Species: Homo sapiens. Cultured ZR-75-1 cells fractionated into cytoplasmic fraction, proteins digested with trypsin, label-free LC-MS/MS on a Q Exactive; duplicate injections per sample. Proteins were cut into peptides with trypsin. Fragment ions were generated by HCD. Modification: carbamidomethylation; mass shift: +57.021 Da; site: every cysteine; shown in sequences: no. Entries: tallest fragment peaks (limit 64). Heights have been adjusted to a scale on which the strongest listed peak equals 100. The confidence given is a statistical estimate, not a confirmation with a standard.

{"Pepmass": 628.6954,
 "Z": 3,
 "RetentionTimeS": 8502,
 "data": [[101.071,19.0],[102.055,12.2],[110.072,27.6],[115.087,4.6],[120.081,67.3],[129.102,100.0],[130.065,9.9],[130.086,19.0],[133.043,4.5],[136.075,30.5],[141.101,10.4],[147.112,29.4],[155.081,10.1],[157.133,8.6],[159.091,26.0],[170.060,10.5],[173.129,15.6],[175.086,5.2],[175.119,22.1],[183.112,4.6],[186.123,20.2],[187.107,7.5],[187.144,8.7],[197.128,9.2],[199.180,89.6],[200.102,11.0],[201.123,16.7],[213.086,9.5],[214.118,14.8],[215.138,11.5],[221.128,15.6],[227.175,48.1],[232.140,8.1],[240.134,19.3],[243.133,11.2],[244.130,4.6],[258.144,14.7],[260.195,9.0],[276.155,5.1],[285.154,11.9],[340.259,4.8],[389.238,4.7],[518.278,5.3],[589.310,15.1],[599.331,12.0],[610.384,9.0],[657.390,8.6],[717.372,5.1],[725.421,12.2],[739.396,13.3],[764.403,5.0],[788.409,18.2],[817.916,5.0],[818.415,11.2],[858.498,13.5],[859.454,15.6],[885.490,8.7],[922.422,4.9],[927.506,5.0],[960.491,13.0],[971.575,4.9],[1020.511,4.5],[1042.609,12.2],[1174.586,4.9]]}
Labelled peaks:
Q immonium 101.071
E immonium 102.055
y1-H2O 129.102
y1-NH3 130.086
y1 147.112
a2 199.180
b2 227.175
TAA internal 244.130
y2-H2O 258.144
y2 276.155
b3 340.259
y3 389.238
y4 518.278
y5 589.310
y6 717.372
y14-NH3^2 764.403
y7 788.409
y8 859.454
y9 960.491
y11 1174.586
Matches:
  ILLLEKDVTAAQAELEK, probability 0.99
Mods: none
Precursor error: +1.5 ppm
Matched intensity: 43%
Protein's organism: Homo sapiens